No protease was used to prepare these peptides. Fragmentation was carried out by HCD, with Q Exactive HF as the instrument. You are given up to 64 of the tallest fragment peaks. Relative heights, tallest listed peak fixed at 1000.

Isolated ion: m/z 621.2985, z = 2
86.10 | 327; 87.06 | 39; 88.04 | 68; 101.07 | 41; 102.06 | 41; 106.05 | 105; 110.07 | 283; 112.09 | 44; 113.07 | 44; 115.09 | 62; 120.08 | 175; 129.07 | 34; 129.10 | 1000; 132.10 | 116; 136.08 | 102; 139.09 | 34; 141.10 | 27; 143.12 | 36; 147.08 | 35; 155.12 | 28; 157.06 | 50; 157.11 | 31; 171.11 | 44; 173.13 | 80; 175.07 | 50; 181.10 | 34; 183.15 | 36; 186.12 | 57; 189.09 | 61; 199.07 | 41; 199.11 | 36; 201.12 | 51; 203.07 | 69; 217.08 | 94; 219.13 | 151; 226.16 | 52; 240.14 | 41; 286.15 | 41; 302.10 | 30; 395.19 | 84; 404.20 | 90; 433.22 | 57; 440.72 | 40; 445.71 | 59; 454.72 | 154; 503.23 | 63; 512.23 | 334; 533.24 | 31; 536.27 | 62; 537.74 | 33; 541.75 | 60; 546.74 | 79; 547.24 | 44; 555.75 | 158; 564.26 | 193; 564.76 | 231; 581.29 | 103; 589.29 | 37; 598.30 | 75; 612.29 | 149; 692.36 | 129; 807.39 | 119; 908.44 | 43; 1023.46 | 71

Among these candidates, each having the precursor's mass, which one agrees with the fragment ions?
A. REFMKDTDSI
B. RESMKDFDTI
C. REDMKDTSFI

It's A: REFMKDTDSI. The counts of b and y ions that match are 13 for A, 3 for B and 3 for C.

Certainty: secure
Interpreted peaks: 86.10 immonium L/I | 88.04 immonium D | 102.06 immonium E | 112.09 immonium R-NH3 | 120.08 immonium F | 132.10 y1 | 175.07 internal DS-CO | 189.09 internal DT-CO | 199.07 internal DT-H2O | 201.12 y2-H2O | 203.07 internal DS | 217.08 internal DT | 219.13 y2 | 286.15 b2 | 395.19 b6-H2O^2+ | 404.20 b6^2+ | 433.22 b3 | 445.71 b7-H2O^2+ | 454.72 b7^2+ | 503.23 b8-H2O^2+ | 512.23 b8^2+ | 536.27 a4 | 546.74 b9-H2O^2+ | 547.24 b4-NH3 | 555.75 b9^2+ | 564.26 b4 | 612.29 precursor-H2O^2+ | 692.36 b5 | 807.39 b6 | 908.44 b7 | 1023.46 b8